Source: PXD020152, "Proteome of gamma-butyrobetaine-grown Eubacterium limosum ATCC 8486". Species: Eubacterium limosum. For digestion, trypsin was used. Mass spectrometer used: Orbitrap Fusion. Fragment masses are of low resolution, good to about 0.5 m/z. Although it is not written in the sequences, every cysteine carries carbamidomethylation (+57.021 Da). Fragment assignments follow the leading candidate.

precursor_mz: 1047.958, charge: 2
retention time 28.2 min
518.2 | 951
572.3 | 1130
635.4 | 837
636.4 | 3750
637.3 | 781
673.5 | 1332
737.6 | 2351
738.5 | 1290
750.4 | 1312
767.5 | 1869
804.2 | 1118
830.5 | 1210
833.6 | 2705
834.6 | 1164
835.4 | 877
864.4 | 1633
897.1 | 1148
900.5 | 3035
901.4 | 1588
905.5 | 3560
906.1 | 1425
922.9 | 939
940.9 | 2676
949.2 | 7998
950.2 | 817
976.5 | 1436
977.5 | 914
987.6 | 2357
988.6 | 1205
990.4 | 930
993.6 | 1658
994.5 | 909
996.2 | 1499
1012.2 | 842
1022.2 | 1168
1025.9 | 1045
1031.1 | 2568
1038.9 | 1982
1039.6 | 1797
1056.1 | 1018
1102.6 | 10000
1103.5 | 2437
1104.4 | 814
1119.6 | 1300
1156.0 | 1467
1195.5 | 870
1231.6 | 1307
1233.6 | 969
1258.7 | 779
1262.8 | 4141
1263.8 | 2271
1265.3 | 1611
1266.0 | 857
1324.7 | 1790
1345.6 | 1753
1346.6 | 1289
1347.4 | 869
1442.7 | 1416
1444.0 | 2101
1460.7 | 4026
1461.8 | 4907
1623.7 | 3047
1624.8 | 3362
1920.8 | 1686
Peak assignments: 636.4 = y5; 737.6 = y6 +T; 900.5 = y7 +Y; 987.6 = y8 +S; 1102.6 = y9 +N(+0.98); 1231.6 = y10 +E; 1345.6 = y11 +N; 673.5 = y11^2; 1460.7 = y12 +D; 1623.7 = y13 +Y; 905.5 = y14^2 +W; 949.2 = y15^2 +S; 635.4 = b5; 750.4 = b6 +D; 864.4 = b7 +N; 993.6 = b8 +E; 1195.5 = b10 +N(+0.98)S; 1920.8 = b16; 976.5 = b8-17; 1442.7 = b12-17 or y12-18; 1038.9 = p-18^2; 637.3 = y5 isotope; 738.5 = y6 isotope; 901.4 = y7 isotope; 977.5 = b8-17 isotope; 988.6 = y8 isotope; 994.5 = b8 isotope; 1103.5 = y9 isotope; 1346.6 = y11 isotope; 1624.8 = y13 isotope
Matches:
* VVSWYDNEN(+0.98)SYTSQM(+15.99)VR	highly likely, 95%
Modified residues: deamidation on N9 and oxidation on M15
Chemical formula: C90H131N23O33S
Backbone bonds with an ion: 12 of 16
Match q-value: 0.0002
From protein: Glyceraldehyde-3-phosphate dehydrogenase (gap, A0AAC9QQJ1)
Position in protein: 312-328
Species: Eubacterium limosum
Observed mass: 2093.901 Da